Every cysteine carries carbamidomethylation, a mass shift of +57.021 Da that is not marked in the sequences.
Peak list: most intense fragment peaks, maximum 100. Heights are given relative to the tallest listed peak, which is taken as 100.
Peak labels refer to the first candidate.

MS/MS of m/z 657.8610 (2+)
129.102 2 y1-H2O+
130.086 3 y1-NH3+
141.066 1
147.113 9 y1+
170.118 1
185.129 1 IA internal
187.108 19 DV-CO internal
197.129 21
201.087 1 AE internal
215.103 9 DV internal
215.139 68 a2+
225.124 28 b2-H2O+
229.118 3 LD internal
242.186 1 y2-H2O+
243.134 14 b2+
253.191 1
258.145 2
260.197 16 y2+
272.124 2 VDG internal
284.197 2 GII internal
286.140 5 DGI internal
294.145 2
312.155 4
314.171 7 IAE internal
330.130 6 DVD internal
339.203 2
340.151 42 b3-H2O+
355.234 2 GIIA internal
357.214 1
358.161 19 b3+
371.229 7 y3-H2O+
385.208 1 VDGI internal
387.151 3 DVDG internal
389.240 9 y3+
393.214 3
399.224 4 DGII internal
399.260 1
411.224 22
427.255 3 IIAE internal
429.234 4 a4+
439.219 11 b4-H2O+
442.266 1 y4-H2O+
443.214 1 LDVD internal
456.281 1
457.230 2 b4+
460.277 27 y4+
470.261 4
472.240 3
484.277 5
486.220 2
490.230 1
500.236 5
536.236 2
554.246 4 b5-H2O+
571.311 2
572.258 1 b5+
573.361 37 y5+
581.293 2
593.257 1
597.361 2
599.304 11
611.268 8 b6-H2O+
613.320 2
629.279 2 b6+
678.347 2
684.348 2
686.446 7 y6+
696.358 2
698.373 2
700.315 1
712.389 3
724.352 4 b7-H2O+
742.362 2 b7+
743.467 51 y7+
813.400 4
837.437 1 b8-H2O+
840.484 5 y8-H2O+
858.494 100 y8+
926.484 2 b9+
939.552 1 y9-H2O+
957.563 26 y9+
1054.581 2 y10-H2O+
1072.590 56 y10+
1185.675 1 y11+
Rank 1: ELDVDGIIAEIK (prob. 0.99)
PTMs: none
Calculated mass: 1313.7078 Da
Protein match: Keratin, type II cuticular Hb2 (KRT82, Q9NSB4)
Protein positions: 282-293
Taxon: Homo sapiens
Neutral mass: 1313.707 Da
Order taken from the database: none

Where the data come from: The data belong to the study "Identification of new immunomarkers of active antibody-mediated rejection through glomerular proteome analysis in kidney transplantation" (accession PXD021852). Organism: Homo sapiens. The sample: material: laser-microdissected glomeruli from FFPE kidney allograft biopsy. Enzyme used for proteolysis: trypsin. Recorded on Orbitrap Fusion Lumos.